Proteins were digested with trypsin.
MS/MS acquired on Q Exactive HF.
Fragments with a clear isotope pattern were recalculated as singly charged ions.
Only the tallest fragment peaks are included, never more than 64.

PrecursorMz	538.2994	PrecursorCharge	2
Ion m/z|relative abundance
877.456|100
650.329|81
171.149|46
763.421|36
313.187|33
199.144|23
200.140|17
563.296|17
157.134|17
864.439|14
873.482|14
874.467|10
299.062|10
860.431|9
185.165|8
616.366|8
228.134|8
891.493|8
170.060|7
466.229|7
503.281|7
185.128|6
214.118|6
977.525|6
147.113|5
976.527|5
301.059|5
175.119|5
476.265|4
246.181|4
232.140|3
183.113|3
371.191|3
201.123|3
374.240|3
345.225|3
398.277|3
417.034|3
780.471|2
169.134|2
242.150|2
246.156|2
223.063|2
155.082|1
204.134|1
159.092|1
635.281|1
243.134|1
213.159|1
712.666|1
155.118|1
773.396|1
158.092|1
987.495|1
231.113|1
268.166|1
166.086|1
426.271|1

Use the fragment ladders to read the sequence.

For precursor m/z 538.2994 and charge 2+: neutral mass 1074.584 Da.

The y-ion series, read from the C-terminus, with a start of 19.018 (water plus a proton):
y1 175.119: +156.101 = R
y2 232.140: +57.021 = G
y3 345.225: +113.085 = L/I
y4 476.265: +131.040 = M
y5 563.296: +87.031 = S
y6 650.329: +87.033 = S
y8 877.456: +227.127 = a gap that could be A + R, or L/I + N, or Q + V
y9 976.527: +99.071 = V
Going from the last y ion to the whole peptide (MH+): 99.06 = V

Reading the b ions from the N-terminus, with a proton (1.007) as the start:
b2 199.144: +198.137 = perhaps V + V
b3 313.187: +114.043 = N
b4 426.271: +113.084 = L/I

The peptide matched here is VVNISSMLGR; its mass is calculated as 1074.586 Da. The ladders do not distinguish L from I.

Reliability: 0.99
Assigned peaks:
ion	m/z
y1-NH3	158.09
a2	171.15
y1	175.12
internal IS-H2O	183.11
b2	199.14
internal NI-CO	200.14
internal IS	201.12
internal VN	214.12
internal NI	228.13
y2	232.14
b3	313.19
y3	345.23
a4	398.28
b4	426.27
y4	476.27
y5	563.30
y6	650.33
y8-NH3	860.43
y8	877.46
y9	976.53
y9 iso1	977.53